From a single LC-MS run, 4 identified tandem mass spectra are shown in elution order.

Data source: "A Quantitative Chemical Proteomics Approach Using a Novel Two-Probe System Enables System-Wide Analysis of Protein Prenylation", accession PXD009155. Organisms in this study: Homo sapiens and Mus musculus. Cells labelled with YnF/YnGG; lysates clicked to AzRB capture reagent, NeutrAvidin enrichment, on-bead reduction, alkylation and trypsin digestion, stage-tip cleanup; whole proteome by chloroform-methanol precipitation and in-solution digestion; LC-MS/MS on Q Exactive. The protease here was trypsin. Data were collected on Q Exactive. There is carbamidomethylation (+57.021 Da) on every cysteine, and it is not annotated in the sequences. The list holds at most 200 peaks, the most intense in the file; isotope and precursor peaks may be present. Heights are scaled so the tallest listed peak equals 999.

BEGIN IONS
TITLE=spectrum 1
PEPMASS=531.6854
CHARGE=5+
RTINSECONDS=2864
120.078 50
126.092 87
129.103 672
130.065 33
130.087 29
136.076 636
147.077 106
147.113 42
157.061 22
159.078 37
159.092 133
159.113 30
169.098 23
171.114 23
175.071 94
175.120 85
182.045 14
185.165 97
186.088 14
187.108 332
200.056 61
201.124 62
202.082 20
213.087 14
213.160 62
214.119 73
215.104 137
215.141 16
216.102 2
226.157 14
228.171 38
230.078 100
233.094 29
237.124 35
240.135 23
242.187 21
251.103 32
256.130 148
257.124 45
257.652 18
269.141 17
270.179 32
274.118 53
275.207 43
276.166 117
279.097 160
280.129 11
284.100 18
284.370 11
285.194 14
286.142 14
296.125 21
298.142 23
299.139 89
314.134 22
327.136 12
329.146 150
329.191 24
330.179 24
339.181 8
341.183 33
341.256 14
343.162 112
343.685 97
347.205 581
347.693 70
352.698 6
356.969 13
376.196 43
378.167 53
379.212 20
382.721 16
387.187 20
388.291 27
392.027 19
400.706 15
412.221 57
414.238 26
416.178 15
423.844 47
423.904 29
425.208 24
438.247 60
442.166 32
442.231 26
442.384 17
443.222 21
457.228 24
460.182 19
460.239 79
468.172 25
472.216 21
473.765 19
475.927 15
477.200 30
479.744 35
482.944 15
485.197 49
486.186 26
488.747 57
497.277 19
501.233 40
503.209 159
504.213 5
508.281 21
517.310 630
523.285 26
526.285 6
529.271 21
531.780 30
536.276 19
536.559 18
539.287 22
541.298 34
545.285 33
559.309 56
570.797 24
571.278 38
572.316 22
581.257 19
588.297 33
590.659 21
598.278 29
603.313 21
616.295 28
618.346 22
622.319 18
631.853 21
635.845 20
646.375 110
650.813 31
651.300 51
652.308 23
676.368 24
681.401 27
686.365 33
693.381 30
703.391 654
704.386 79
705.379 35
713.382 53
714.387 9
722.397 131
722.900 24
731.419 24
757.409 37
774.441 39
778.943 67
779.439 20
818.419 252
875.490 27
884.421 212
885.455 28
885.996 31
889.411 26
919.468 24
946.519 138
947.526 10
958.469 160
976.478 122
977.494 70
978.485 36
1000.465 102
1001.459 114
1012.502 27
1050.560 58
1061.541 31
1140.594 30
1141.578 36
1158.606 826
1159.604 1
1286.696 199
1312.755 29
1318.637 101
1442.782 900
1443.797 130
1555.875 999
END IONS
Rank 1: VKETTYYDVLGVKPN(deam)ATQEELKK, firm, 99%
Backbone bonds with an ion: 17 of 22
Explained peaks: y1-H2O+ at 129.103 | y1-NH3+ at 130.087 | immonium Y at 136.076 | y1+ at 147.113 | b2+ at 228.171 | int VLG at 270.179 | y2+ at 275.207 | int GVK at 285.194 | int KPN(deam) at 341.183 | int YDV at 378.167 | y6-NH3++ at 379.212 | y3+ at 388.291 | int KPN(deam)A at 412.221 | int N(deam)ATQ at 416.178 | y7++ at 438.247 | b7++ at 443.222 | int KETT at 460.239 | y8++ at 473.765 | b5-H2O+ at 541.298 | b5+ at 559.309 | y10-H2O++ at 570.797 | y16+++ at 590.659 | y5+ at 646.375 | y12++ at 693.381 | y13-NH3++ at 713.382 | y6-NH3+ at 757.409 | y6+ at 774.441 | y7+ at 875.490 | y8+ at 946.519 | y8+ M+1 at 947.526 | b8+ at 1000.465 | y9+ at 1061.541 | y10-H2O+ at 1140.594 | y10-NH3+ at 1141.578 | y10+ at 1158.606 | y10+ M+1 at 1159.604 | y11+ at 1286.696 | y13+ at 1442.782 | y13+ M+1 at 1443.797 | y14+ at 1555.875

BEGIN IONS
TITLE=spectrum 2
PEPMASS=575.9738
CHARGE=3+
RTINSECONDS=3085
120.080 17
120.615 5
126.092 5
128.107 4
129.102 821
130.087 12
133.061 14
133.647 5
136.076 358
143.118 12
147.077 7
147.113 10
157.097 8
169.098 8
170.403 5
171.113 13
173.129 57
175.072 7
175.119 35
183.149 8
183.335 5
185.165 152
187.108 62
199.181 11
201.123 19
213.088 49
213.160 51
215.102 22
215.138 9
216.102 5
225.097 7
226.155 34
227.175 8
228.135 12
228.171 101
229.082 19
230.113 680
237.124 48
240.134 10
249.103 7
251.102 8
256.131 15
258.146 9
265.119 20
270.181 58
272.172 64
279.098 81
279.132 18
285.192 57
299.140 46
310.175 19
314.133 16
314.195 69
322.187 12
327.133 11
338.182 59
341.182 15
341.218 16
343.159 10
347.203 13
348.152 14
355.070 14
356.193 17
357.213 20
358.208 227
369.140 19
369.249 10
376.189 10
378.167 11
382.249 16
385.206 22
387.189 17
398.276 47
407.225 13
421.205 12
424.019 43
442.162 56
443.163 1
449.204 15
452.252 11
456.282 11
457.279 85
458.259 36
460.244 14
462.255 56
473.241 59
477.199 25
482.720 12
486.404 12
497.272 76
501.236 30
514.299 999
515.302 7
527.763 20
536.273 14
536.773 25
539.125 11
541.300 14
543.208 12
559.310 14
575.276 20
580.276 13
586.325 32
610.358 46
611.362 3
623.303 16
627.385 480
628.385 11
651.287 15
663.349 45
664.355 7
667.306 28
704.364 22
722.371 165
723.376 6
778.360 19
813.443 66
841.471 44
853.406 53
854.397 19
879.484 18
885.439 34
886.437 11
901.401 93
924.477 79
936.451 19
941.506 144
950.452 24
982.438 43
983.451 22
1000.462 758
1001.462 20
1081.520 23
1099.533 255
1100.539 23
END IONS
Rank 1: VKETTYYDVLGVKPN, firm, 98%
Backbone bonds with an ion: 13 of 14
Explained peaks: int GV-CO at 129.102 | y1+ at 133.061 | immonium Y at 136.076 | int LG-CO at 143.118 | int GV at 157.097 | int LG at 171.113 | int VL-CO at 185.165 | int DV-CO at 187.108 | y2-NH3+ at 213.088 | int VL at 213.160 | int DV at 215.102 | int KP at 226.155 | b2+ at 228.171 | y2+ at 230.113 | int TY-CO at 237.124 | int KE-H2O at 240.134 | int YD-CO at 251.102 | int KE at 258.146 | int TY at 265.119 | int VLG at 270.181 | int YD at 279.098 | int GVK at 285.192 | int YY-CO at 299.140 | y6++ at 314.195 | int YY at 327.133 | y3-NH3+ at 341.182 | b3+ at 357.213 | y3+ at 358.208 | int VLGV at 369.249 | int YDV at 378.167 | int DVLG at 385.206 | int LGVK at 398.276 | int YYD at 442.162 | int YYD M+1 at 443.163 | y4+ at 457.279 | b4+ at 458.259 | int KETT at 460.244 | y5-NH3+ at 497.272 | y5+ at 514.299 | y5+ M+1 at 515.302 | b5-H2O+ at 541.300 | int TYYD at 543.208 | b5+ at 559.310 | y6-NH3+ at 610.358 | y6-NH3+ M+1 at 611.362 | y6+ at 627.385 | y6+ M+1 at 628.385 | b6-H2O+ at 704.364 | b6+ at 722.371 | b6+ M+1 at 723.376 | y8+ at 841.471 | b7+ at 885.439 | b7+ M+1 at 886.437 | b8+ at 1000.462 | b8+ M+1 at 1001.462 | b9-H2O+ at 1081.520 | b9+ at 1099.533 | b9+ M+1 at 1100.539

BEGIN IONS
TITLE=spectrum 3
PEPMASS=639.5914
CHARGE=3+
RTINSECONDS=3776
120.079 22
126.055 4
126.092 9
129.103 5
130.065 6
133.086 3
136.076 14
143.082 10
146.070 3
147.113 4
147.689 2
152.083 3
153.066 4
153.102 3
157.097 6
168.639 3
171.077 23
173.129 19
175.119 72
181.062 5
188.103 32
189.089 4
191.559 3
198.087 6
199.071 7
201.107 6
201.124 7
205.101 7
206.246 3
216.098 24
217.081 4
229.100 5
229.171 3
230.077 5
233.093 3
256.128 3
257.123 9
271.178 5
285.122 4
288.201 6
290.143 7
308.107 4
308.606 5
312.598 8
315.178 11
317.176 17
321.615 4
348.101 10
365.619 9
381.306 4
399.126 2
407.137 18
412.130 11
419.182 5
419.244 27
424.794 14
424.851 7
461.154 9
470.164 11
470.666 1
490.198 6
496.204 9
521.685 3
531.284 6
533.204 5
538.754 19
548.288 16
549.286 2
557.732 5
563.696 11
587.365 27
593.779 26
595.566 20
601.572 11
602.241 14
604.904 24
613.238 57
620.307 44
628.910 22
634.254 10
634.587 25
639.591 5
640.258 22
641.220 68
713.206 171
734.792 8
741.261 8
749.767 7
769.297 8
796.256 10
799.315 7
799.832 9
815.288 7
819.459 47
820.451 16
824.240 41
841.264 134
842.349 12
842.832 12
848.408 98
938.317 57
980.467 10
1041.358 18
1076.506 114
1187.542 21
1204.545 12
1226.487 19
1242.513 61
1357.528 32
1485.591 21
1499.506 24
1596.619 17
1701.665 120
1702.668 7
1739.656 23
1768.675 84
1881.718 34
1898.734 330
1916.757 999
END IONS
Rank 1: NTSEQDQPMGGWEMIR with a calcium ion in place of two protons (+37.947 Da) (unlocalised), good, 90%
Explained peaks: y1+ at 175.119 | a2+ at 188.103 | b2-H2O+ at 198.087 | b2-NH3+ at 199.071 | b2+ at 216.098 | y2-NH3+ at 271.178 | b3-H2O+ at 285.122 | y2+ at 288.201 | y3+ at 419.244 | y9++ at 538.754 | y4+ at 548.288 | y10-H2O++ at 593.779 | y15+++ at 601.572 | prec+++ at 639.591 | b6+ at 713.206 | y12-NH3++ at 734.792 | y13-NH3++ at 799.315 | b7-NH3+ at 824.240 | b7+ at 841.264 | y14-NH3++ at 842.832 | y7+ at 848.408 | b8+ at 938.317 | y9+ at 1076.506 | y10-NH3+ at 1187.542 | y11+ at 1357.528 | y12+ at 1485.591 | y13-H2O+ at 1596.619 | y14+ at 1701.665 | y14+ M+1 at 1702.668 | prec+ at 1916.757

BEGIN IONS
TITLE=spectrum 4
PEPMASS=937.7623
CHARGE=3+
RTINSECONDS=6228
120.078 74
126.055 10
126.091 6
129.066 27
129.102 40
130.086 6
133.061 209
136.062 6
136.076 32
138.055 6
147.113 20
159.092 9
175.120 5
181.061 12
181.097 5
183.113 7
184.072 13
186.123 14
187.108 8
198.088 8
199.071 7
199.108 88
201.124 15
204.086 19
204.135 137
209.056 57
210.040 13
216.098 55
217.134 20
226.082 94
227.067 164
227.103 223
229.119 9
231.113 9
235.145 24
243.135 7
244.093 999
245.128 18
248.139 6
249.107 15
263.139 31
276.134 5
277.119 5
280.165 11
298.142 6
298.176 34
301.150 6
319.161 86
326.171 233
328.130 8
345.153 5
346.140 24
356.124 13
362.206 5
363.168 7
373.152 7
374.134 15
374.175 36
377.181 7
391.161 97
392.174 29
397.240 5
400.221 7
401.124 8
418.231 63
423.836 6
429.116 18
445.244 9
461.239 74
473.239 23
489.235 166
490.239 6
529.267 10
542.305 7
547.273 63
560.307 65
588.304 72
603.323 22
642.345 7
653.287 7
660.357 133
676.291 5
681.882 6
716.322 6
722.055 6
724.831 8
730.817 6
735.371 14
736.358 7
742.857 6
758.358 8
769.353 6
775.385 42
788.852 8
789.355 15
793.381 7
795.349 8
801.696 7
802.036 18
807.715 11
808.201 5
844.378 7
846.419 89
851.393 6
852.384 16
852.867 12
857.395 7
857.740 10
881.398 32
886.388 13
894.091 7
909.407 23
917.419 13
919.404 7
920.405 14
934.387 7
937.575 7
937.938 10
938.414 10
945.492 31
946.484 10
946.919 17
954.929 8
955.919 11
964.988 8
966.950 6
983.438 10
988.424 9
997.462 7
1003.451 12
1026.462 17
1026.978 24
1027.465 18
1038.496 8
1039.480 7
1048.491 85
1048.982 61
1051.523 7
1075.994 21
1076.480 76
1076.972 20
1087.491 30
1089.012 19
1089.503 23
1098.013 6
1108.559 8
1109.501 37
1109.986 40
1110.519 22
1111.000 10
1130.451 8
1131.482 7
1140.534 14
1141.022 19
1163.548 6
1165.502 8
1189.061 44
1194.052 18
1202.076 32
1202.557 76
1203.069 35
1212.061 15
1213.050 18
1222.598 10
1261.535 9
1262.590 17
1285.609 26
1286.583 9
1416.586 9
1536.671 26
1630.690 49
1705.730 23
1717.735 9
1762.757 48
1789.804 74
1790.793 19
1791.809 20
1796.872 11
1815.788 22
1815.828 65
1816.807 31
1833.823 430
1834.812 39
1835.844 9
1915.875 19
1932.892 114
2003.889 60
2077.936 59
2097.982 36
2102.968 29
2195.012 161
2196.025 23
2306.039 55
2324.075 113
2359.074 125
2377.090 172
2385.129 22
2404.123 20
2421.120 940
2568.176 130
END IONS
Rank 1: DQFPEVYVPTVFENYVADIEVDGK plus a calcium ion in place of two protons (+37.947 Da), site not determined, good, 90%
Explained peaks: y1-H2O+ at 129.102 | y1-NH3+ at 130.086 | immonium Y at 136.076 | y1+ at 147.113 | int PT-H2O at 181.097 | int TV-H2O at 183.113 | y2-H2O+ at 186.123 | y2-NH3+ at 187.108 | int PT at 199.108 | int TV at 201.124 | y2+ at 204.135 | a2+ at 216.098 | int FP-CO at 217.134 | b2-H2O+ at 226.082 | b2-NH3+ at 227.067 | int PE at 227.103 | int EV at 229.119 | int VY-CO at 235.145 | int IE at 243.135 | b2+ at 244.093 | int FP at 245.128 | int QF-CO at 248.139 | int VY at 263.139 | int QF at 276.134 | int VPT-H2O at 280.165 | int VPT at 298.176 | y3-H2O+ at 301.150 | y3+ at 319.161 | int PEV at 326.171 | int VYV at 362.206 | a3+ at 363.168 | b3-H2O+ at 373.152 | b3-NH3+ at 374.134 | int NYV at 377.181 | b3+ at 391.161 | y4-H2O+ at 400.221 | y4+ at 418.231 | int PTVF at 445.244 | int YVPT at 461.239 | int FPEV at 473.239 | int PEVY at 489.235 | int PEVY M+1 at 490.239 | y5-H2O+ at 529.267 | y5+ at 547.273 | int PEVYV at 588.304 | y6-H2O+ at 642.345 | y6+ at 660.357 | b6+ at 716.322 | y7-NH3+ at 758.358 | y7+ at 775.385 | y21+++ at 807.715 | y8+ at 846.419 | y16++ at 917.419 | y9+ at 945.492 | y17++ at 966.950 | y18-H2O++ at 1039.480 | y18++ at 1048.491 | y19-H2O++ at 1089.012 | y19++ at 1098.013 | y10+ at 1108.559 | y21-NH3++ at 1202.557 | y21-NH3++ M+1 at 1203.069 | y11+ at 1222.598 | y16-H2O+ at 1815.828 | y16-NH3+ at 1816.807 | y16+ at 1833.823 | y16+ M+1 at 1834.812 | y17-NH3+ at 1915.875 | y17+ at 1932.892 | y18-H2O+ at 2077.936 | y19+ at 2195.012 | y19+ M+1 at 2196.025 | y20-H2O+ at 2306.039 | y20+ at 2324.075 | y21+ at 2421.120 | y22+ at 2568.176